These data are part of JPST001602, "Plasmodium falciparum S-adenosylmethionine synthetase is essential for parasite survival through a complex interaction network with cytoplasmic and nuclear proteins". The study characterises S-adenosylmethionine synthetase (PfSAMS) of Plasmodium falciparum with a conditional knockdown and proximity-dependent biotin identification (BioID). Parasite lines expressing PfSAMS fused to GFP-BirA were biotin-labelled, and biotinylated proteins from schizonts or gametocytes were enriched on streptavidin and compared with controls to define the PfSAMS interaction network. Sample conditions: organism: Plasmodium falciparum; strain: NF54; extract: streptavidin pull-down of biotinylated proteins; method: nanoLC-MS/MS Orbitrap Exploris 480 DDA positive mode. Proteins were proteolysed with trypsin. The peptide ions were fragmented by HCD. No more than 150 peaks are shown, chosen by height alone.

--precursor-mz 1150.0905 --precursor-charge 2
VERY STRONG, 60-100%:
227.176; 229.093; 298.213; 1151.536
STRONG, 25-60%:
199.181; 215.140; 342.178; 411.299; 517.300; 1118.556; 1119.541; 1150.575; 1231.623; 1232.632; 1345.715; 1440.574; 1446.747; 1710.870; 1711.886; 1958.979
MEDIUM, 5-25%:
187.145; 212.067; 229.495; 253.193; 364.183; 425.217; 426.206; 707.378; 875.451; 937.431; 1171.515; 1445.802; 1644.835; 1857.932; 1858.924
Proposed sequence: NNITFTYTLLNENMLQEIK (90%)
Bond coverage: 6 of 18
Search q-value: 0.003
Precursor neutral mass: 2298.166 Da
Stretches of unproven order: T4-L9, N11-E12, N13-L15, Q16-K19
What each peak is: b2 229.09, b3 342.18, y9 1118.56, y10 isotope 1232.63, y10 1231.62, y4 517.30, b2-17 212.07, b4-18 425.22, b4-17 426.21, y7 875.45, b8-18 937.43